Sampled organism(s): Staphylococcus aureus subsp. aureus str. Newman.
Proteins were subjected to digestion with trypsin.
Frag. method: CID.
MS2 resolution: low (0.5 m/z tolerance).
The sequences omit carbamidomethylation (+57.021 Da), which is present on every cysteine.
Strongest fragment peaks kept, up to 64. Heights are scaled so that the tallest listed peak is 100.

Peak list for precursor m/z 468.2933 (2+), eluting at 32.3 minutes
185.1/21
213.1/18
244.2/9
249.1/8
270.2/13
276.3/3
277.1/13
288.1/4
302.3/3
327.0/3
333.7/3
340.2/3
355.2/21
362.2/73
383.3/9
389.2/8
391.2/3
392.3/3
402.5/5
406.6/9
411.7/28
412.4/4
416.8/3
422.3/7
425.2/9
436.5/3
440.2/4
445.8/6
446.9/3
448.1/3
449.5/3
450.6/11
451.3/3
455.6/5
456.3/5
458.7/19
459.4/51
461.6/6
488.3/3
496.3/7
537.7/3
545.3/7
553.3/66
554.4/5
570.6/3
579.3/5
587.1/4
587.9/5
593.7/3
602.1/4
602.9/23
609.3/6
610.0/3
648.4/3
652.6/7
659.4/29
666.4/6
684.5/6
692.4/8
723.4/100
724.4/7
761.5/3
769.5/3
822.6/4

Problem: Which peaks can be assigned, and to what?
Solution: y2 +LR = 288.1 | y3 +H = 425.2 | y4 +A = 496.3 | y4^2 = 249.1 | y5 +G = 553.3 | y5^2 = 277.1 | y6 +I = 666.4 | y7 +G = 723.4 | y7^2 = 362.2 | y8 +V = 822.6 | y8^2 = 411.7 | b2 +IV = 213.1 | b3 +G = 270.2 | b4 +I = 383.3 | b5 +G = 440.2 | b8 +AHL = 761.5 | b5-H2O = 422.3 | a2 = 185.1 | a4 = 355.2 | precursor-H2O^2 = 459.4 | y5 13C = 554.4 | y7 13C = 724.4

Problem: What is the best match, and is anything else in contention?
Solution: IVGIGAHLR
Certainty: firm

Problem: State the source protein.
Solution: Riboflavin biosynthesis protein RibD (ribD, A0A0H3K8V2), residues 35 to 43.